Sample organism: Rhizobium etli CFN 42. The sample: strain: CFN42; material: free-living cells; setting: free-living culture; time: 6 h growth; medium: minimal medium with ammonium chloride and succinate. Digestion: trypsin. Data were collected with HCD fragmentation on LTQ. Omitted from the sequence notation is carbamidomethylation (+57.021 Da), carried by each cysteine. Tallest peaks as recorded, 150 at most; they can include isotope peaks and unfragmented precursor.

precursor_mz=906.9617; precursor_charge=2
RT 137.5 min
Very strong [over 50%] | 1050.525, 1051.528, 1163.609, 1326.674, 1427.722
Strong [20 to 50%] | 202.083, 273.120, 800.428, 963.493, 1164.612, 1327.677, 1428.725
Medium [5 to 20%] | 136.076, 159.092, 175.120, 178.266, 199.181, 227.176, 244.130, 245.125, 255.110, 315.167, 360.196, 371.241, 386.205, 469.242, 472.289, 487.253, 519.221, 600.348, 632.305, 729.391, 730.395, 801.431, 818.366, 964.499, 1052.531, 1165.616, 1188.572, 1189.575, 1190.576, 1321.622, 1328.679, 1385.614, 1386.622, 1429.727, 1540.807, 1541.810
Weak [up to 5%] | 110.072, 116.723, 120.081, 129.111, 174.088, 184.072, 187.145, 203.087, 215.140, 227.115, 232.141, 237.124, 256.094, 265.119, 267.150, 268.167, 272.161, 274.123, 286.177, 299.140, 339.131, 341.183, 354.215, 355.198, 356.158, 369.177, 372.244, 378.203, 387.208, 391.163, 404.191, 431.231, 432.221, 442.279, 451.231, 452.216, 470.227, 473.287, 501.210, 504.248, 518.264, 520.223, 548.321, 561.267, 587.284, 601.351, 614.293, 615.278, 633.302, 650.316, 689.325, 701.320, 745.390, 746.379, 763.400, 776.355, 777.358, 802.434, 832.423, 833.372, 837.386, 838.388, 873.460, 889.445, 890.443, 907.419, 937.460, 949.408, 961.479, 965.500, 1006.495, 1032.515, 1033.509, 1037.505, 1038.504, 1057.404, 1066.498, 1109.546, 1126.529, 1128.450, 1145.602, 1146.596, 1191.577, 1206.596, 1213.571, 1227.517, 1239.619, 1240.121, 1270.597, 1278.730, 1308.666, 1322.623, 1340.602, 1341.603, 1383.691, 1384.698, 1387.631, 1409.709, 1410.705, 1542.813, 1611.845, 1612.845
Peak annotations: 1050.53 (y9) | 1163.61 (y10) | 1427.72 (y12) | 1326.67 (y11) | 1051.53 (y9 13C) | 1428.73 (y12 13C) | 273.12 (b3) | 202.08 (b2) | 1164.61 (y10 13C) | 963.49 (y8) | 1327.68 (y11 13C) | 800.43 (y7) | 964.50 (y8 13C) | 1429.73 (y12 13C2) | 371.24 (y3) | 729.39 (y6) | 1540.81 (y13) | 600.35 (y5) | 1052.53 (y9 13C2) | 1328.68 (y11 13C2) | 801.43 (y7 13C) | 472.29 (y4) | 386.21 (b4) | 1541.81 (y13 13C) | 1165.62 (y10 13C2) | 632.31 (b6-H2O) | 469.24 (b5-H2O) | 175.12 (y1) | 255.11 (b3-H2O) | 360.20 (int LTY-H2O) | 136.08 (imm Y) | 487.25 (b5) | 245.13 (a3) | 730.40 (y6 13C) | 1542.81 (y13 13C2) | 274.12 (b3 13C) | 215.14 (int LT) | 354.22 (y3-NH3) | 650.32 (b6) | 965.50 (y8 13C2) | 256.09 (b3-NH3) | 1033.51 (y9-H2O 13C) | 1410.71 (y12-NH3) | 174.09 (a2) | 1032.52 (y9-H2O) | 746.38 (b7-NH3) | 601.35 (y5 13C) | 1409.71 (y12-H2O) | 265.12 (int TY) | 745.39 (b7-H2O) | 1145.60 (y10-H2O) | 286.18 (int ALT) | 378.20 (int LTY) | 372.24 (y3 13C) | 184.07 (b2-H2O) | 268.17 (int ALT-H2O) | 203.09 (b2 13C) | 187.15 (int LT-CO) | 1146.60 (y10-H2O 13C) | 763.40 (b7) | 1611.85 (y14) | 1308.67 (y11-H2O) | 470.23 (b5-NH3) | 832.42 (b8-H2O) | 237.12 (int TY-CO) | 802.43 (y7 13C2) | 1612.85 (y14 13C) | 387.21 (b4 13C) | 272.16 (int SAL) | 1213.57 (b11) | 369.18 (b4-NH3)
First choice: NSALTYLSYAEQTPVR
Probability: 99%
Competing matches: -
Modifications: none
Formula: C80H125N21O27
Precursor mass error: +1.9 ppm
Intensity explained: 77%
Bond coverage: 13 of 15
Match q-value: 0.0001
Protein match: Aminopeptidase N (pepN, Q2KAN3)
Residues: 693-708
Precursor neutral mass: 1811.909 Da